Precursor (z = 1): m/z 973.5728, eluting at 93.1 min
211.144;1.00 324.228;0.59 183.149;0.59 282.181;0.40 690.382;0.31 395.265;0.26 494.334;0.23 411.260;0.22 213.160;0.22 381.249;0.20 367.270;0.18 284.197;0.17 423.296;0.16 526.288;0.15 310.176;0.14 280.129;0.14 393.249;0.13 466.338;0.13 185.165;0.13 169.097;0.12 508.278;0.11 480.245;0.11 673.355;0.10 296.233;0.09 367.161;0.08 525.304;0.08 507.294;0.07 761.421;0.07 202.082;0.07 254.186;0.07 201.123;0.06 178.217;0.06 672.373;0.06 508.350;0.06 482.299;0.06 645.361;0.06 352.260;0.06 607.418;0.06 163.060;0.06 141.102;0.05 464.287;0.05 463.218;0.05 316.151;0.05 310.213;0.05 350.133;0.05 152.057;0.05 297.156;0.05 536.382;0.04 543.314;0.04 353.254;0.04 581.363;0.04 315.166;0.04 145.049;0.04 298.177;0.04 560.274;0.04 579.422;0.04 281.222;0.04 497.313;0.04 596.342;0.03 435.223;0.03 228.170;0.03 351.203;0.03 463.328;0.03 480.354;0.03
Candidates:
* VIAPIISNF | 0.99
Elemental formula: C47H76N10O12
Calculated monoisotopic mass: 972.5644 Da
Explained intensity: 48%
Bond coverage: 6 of 8
Protein's organism: Homo sapiens
Measured neutral mass: 972.566 Da
Peak annotations: int(PII) (324.228); int(IAP) (282.181); y6 (690.382); int(IAPI) (395.265); b5 (494.334); int(PIIS) (411.260); b2 (213.160); b4 (381.249); b3 (284.197); y2 (280.129); a5 (466.338); a2 (185.165); y4 (480.245); y6-NH3 (673.355); y3 (367.161); int(PIISN) (525.304); y7 (761.421); y6-H2O (672.373); b6 (607.418); y4-NH3 (463.218); int(ISN-H2O) (297.156); a4 (353.254); int(ISN) (315.166); a6 (579.422)

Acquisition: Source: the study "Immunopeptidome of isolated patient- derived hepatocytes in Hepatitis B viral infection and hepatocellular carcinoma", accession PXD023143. Source species: Homo sapiens. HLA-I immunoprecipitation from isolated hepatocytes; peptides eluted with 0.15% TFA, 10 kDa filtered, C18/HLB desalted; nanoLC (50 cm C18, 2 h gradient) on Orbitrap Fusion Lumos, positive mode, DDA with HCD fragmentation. Conditions of this sample: extract: HLA-I bound peptides (immunoprecipitation). The peptides were measured without protease digestion. The instrument in this experiment was Orbitrap Fusion Lumos; ions were fragmented by HCD.